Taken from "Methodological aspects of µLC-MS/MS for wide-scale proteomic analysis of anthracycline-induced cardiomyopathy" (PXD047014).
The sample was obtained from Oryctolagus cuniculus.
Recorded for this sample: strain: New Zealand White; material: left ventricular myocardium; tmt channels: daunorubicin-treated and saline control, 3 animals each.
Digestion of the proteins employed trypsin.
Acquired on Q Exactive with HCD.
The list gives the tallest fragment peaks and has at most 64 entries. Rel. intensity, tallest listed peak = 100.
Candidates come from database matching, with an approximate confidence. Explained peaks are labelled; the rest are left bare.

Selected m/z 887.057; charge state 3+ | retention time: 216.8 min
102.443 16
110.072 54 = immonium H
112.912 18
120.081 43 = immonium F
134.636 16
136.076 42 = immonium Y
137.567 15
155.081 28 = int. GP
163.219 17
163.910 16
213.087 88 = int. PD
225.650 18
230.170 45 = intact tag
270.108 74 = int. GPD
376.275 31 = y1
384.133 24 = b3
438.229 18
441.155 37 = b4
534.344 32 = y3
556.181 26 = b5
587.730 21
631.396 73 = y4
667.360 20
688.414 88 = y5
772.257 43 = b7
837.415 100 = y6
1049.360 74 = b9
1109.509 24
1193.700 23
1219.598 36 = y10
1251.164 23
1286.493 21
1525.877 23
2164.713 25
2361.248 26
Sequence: DMHGDSEYNIMFGPDIC(mmts)GPGTK(tmt)
Conf.: almost certain, 99%
Monoisotopic mass: 2658.1426 Da; Backbone bonds with an ion: 11 of 21; Protein's organism: Oryctolagus cuniculus; Observed mass: 2658.149 Da; Stretches of unproven order: D1-H3, S6-E7, Y8-N9, I10-F12, G13-I16, G20-T21